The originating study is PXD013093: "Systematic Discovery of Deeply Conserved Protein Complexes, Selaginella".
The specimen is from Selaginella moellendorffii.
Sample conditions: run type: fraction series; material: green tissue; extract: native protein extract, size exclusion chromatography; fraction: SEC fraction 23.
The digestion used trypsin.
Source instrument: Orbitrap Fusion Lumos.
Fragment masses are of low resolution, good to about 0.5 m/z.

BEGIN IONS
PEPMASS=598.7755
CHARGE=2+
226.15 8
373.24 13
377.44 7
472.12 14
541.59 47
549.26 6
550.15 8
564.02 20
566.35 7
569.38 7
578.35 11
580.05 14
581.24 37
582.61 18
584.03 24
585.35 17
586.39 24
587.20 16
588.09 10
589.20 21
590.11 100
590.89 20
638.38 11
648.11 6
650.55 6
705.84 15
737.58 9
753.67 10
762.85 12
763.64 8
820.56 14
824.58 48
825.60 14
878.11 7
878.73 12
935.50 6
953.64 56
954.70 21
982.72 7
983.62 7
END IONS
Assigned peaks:
mz,ion
226.15,b2-H2O
373.24,b3
377.44,y3
541.59,y9^2
590.11,parent-H2O^2
650.55,y5
737.58,y6
820.56,b7
824.58,y7
825.60,y7 iso1
935.50,y8-H2O
953.64,y8
954.70,y8 iso1
Proposed sequence: DKESSWSTEK 99%
PTMs: none
Formula: C50H77N13O21
Theoretical neutral mass: 1195.5357 Da
Mass error: +0.6 ppm
Cleavages seen: 6 of 9
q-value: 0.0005
From protein: Germin-like protein (SELMODRAFT_270502, D8R122)
Location: 257-266
Protein's organism: Selaginella moellendorffii
Measured neutral mass: 1195.536 Da
Residues whose order the peaks leave open: W6-S7, T8-K10